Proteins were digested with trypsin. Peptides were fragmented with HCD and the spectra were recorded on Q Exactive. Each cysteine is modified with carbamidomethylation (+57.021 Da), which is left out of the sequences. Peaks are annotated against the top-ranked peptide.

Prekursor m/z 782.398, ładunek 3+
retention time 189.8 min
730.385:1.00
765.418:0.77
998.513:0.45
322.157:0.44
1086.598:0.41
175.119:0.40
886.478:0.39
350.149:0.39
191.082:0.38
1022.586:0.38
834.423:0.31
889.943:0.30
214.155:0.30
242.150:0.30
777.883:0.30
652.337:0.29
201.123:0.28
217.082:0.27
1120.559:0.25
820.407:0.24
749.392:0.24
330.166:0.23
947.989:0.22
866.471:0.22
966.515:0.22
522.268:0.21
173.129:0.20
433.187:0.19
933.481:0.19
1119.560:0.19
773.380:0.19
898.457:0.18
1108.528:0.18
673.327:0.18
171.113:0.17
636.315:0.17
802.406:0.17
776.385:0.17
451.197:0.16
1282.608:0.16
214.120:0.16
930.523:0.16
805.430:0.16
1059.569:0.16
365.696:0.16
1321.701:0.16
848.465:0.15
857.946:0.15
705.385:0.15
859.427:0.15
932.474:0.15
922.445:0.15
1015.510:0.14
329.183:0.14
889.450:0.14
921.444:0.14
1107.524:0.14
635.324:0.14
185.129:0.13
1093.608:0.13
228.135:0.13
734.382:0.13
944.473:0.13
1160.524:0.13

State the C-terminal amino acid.
Arginine [R].

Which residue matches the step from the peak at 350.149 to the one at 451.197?
The interval measures 101.048 and matches threonine (T), residue mass 101.048.

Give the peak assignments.
175.119	y1
322.157	y2
635.324	y5
734.382	y6
805.430	y7
1086.598	y10
777.883	y14++
834.423	y15++
898.457	y16++
947.989	y17++
998.513	y18++
350.149	b2
451.197	b3
889.450	y16-H2O++
889.943	y16-NH3++
966.515	y18-CH4SO++
433.187	b3-H2O
776.385	p-H2O+++
242.150	internal AVA
329.183	internal TVQ

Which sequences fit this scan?
YWTVQLN[+0.9840]DTHPAIAVAELM[+15.9949]R
Match confidence: 85%
Also possible: something else (confidence 15%)

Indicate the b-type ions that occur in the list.
b2 and b3.

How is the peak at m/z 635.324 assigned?
The m/z 635.324 peak is y5, meaning the last 5 residues (AELMR), charge 1+.

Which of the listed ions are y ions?
y1, y2, y5, y6, y7, y10, y14, y15, y16, y17 and y18.

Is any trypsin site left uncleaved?
The peptide contains none.